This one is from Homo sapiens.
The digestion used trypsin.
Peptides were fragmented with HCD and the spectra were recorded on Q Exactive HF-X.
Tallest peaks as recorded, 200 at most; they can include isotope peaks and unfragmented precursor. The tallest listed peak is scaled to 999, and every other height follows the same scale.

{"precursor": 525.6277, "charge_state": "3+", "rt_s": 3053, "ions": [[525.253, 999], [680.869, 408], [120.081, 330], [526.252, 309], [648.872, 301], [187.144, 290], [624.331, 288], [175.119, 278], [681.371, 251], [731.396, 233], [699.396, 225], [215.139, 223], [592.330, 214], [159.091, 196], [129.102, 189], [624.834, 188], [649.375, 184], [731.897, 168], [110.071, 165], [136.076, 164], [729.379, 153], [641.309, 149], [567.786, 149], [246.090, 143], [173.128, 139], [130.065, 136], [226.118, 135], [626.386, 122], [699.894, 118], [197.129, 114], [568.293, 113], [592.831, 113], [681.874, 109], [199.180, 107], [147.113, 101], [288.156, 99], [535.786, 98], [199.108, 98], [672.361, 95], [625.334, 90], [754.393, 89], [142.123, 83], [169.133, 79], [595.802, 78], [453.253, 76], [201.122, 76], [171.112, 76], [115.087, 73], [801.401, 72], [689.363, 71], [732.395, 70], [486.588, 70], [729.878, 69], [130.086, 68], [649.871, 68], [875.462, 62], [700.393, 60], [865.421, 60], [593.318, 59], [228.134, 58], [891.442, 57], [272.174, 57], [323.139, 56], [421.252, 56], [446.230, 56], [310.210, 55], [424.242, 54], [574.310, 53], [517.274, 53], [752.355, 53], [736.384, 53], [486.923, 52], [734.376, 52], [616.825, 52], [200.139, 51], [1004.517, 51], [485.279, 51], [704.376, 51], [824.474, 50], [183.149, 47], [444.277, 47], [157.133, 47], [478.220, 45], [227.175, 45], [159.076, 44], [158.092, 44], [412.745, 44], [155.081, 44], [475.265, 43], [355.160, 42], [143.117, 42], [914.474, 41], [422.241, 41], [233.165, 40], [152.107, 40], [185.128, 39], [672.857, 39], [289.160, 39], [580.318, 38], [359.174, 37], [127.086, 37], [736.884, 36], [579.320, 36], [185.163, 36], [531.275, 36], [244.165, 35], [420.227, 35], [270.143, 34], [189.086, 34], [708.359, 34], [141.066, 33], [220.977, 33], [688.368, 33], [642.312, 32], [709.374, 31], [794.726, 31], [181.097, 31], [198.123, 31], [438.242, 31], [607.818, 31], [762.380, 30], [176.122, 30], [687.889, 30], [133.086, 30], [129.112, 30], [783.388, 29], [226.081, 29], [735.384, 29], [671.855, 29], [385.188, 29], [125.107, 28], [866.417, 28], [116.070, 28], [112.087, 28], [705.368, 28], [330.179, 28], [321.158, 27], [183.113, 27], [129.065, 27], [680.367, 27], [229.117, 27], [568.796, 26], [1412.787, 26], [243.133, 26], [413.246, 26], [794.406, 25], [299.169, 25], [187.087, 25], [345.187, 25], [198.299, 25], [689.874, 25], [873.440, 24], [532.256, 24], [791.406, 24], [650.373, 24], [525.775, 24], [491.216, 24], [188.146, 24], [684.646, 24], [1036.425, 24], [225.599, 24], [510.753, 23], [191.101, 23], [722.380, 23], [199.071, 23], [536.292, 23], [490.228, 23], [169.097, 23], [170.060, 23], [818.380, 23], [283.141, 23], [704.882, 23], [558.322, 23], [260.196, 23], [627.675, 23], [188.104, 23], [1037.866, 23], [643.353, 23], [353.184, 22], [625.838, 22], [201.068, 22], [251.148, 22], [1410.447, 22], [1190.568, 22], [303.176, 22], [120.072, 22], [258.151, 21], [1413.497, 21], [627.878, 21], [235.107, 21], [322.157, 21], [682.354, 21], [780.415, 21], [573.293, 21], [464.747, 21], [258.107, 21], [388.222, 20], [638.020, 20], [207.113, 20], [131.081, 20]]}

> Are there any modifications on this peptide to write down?
Yes, specifically oxidation on M11.

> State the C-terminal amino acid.
R, arginine.

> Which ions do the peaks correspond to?
175.119 y1+ +R, 453.253 y8++, 567.786 y10++ +ND, 624.331 y11++ +L, 680.869 y12++ +I, 731.396 y13++ +T, 215.139 b2+ +LT, 158.092 y1-NH3+, 288.156 y5-H2O++, 421.252 y8-CH4SO++, 535.786 y10-CH4SO++, 592.330 y11-CH4SO++, 648.872 y12-CH4SO++, 672.361 y12-NH3++, 699.396 y13-CH4SO++, 197.129 b2-H2O+, 310.210 b3-H2O+, 187.144 a2+, 112.087 imm R-NH3, 129.112 imm R, 176.122 y1+ isotope, 188.146 a2+ isotope, 536.292 y10-CH4SO++ isotope, 592.831 y11-CH4SO++ isotope, 624.834 y11++ isotope, 625.334 y11++ 2nd isotope, 625.838 y11++ 3rd isotope, 649.375 y12-CH4SO++ isotope, 649.871 y12-CH4SO++ 2nd isotope, 650.373 y12-CH4SO++ 3rd isotope, 672.857 y12-NH3++ isotope, 681.371 y12++ isotope, 681.874 y12++ 2nd isotope, 699.894 y13-CH4SO++ isotope, 700.393 y13-CH4SO++ 2nd isotope, 731.897 y13++ isotope, 732.395 y13++ 2nd isotope

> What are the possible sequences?
LTILNDRGVGM(+15.99)LTR (high)

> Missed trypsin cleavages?
The peptide has 1, after R7.